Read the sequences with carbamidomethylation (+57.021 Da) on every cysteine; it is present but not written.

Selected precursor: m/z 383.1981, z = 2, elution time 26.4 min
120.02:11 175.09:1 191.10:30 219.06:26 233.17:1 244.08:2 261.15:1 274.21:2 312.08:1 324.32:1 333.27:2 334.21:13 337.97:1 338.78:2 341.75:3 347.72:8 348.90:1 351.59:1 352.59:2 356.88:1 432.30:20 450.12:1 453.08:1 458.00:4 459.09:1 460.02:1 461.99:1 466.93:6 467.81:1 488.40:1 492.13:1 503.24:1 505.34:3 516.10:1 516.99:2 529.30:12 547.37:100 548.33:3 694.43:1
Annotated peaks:
| m/z | ion |
|---|---|
| 547.37 | y5 |
| 191.10 | a2 |
| 219.06 | b2 |
| 432.30 | y4 |
| 334.21 | b3 |
| 529.30 | y5-H2O |
| 120.02 | imm F |
| 347.72 | y6(2+) |
| 548.33 | y5 13C |
Proposed peptide: AFDGTVR
Confidence in the match: 0.99
Alternatives: n/a
Matched intensity: 82% | Bonds covered: 3 of 6 | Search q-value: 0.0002 | From protein: Trafficking protein particle complex II-specific subunit 130 (TRS130, Q03660) | Residues whose order the peaks leave open: G4-R7

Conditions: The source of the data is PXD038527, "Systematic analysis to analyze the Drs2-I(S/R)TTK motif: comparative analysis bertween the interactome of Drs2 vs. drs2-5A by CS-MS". Sample origin: Saccharomyces cerevisiae. Sample conditions: material: cells; treatment: DSSO crosslinking 2.5 mM; extract: GFP-Trap pull-down. Protein digestion was performed with trypsin. The fragmentation method was CID, and the measurements were made on LTQ Orbitrap Velos. MS2 resolution: low (0.5 m/z tolerance).